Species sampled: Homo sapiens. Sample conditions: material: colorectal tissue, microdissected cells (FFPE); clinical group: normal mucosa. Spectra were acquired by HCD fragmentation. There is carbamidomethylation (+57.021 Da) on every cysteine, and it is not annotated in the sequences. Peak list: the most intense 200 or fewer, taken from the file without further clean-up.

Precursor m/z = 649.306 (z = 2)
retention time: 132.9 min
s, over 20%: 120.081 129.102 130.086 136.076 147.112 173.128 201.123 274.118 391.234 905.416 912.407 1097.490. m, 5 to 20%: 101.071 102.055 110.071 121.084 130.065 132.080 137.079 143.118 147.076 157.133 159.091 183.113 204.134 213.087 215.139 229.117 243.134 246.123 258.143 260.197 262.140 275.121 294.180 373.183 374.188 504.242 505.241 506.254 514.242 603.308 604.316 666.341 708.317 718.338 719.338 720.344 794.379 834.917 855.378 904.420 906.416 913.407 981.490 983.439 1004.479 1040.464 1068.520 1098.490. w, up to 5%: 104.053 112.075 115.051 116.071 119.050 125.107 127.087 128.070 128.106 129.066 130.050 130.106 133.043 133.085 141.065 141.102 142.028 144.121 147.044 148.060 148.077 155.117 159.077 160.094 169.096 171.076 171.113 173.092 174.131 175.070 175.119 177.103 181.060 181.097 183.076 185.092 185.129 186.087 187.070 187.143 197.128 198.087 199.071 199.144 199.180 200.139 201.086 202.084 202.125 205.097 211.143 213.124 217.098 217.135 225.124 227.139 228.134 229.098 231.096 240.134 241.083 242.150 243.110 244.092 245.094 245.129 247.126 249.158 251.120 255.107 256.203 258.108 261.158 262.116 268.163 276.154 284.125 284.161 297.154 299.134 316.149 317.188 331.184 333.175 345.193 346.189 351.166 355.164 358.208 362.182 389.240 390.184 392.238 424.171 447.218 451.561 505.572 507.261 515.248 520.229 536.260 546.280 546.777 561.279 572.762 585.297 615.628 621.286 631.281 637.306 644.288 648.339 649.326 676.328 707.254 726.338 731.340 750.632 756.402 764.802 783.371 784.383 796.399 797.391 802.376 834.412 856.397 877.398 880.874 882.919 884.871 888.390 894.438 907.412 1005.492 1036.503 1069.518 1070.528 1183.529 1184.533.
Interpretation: SLGGAGFSDDPFK
ID confidence: very strong
Alternatives: nothing close
Formula: C58H84N14O20; Cleavages seen: 11 of 12; Protein: Epidermal growth factor receptor substrate 15-like 1 (EPS15L1, Q9UBC2); Location: 759-771; Organism: Homo sapiens; Precursor neutral mass: 1296.597 Da
Interpreted peaks: internal GA-28 101.071, internal GG 115.051, imm(F) 120.081, imm(F) iso1 121.084, internal GA 129.066, y1-18 129.102, y1-17 130.086, internal LG-28 143.118, internal LG-28 iso1 144.121, y1 147.112, internal LG 171.113, a2 173.128, a2 iso1 174.131, internal GF-28 177.103, b2-18 183.113, internal DP-28 185.092, internal GGA 186.087, b2 201.123, b2 iso1 202.125, internal GF 205.097, internal DP 213.087, internal PF-28 217.135, internal LGG 228.134, b3-18 240.134, internal GGAG 243.110, internal PF 245.129, b3 258.143, y2 294.180, b4-18 297.154, y3 391.234, y3 iso1 392.238, y4 506.254, y4 iso1 507.261, y5 621.286, y6 708.317, y7 855.378, y8 912.407, y8 iso1 913.407, y9 983.439, y10 1040.464, y11 1097.490, y11 iso1 1098.490